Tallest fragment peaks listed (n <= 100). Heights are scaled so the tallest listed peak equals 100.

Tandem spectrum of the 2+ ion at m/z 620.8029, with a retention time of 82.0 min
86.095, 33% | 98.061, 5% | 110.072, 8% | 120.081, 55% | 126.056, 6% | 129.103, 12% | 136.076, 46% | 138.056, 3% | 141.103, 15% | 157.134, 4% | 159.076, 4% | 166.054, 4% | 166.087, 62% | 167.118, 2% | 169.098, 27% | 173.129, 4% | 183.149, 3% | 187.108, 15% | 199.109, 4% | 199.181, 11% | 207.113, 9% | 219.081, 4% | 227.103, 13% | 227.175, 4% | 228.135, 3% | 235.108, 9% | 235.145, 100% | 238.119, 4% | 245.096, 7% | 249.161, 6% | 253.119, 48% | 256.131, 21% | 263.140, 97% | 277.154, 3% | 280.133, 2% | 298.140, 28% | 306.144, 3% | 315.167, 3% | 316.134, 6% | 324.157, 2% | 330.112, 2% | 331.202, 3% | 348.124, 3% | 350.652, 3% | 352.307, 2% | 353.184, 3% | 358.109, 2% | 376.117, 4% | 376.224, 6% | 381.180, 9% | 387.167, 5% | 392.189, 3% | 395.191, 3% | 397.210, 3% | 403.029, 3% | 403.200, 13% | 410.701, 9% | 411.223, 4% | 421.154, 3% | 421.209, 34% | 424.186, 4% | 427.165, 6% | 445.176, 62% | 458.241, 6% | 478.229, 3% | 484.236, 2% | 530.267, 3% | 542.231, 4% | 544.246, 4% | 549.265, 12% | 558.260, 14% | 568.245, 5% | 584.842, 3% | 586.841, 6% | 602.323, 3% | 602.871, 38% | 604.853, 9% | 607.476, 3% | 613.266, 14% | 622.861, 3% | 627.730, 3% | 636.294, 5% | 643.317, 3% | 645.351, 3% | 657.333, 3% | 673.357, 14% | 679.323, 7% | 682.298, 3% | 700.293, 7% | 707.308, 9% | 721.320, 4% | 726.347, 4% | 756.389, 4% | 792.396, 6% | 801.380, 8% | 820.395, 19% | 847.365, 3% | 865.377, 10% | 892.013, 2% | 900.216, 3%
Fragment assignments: Imm-L/I 86.095 | Imm-F 120.081 | Imm-Y 136.076 | internal-PA-CO 141.103 | internal-AS 159.076 | y1 166.087 | internal-PA 169.098 | internal-PE-CO 199.109 | internal-AM(+15.99) 219.081 | internal-PE 227.103 | y2-H2O 235.108 | a2 235.145 | internal-PAS-H2O 238.119 | internal-M(+15.99)P 245.096 | internal-YL-CO 249.161 | y2 253.119 | internal-PAS 256.131 | b2 263.140 | internal-YL 277.154 | internal-PEA 298.140 | y3-H2O 306.144 | internal-AM(+15.99)P 316.134 | y3 324.157 | internal-EAM(+15.99)-H2O 330.112 | internal-EAM(+15.99) 348.124 | b3 376.224 | y4-H2O 403.200 | internal-LPEA 411.223 | y4 421.209 | internal-PEAM(+15.99) 445.176 | internal-PEAM(+15.99)P 542.231 | y5 568.245 | b5 602.323 | internal-PEAM(+15.99)PA 613.266 | b6 673.357 | a7 792.396 | y8-CH4SO 801.380 | b7 820.395 | y8-H2O 847.365 | y8 865.377
Possible identities: {"VYLPEAM(+15.99)PASF": "99%"}
Mods: oxidation on M7; Share of listed intensity explained: 71%; Organism: Homo sapiens; Precursor neutral mass: 1239.591 Da

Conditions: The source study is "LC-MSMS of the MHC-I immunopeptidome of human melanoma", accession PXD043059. The analysed material came from Homo sapiens. Sample conditions: extract: MHC class I immunoprecipitated peptides. The spectra come from peptides that were not subjected to protease digestion. Data were collected on orbitrap.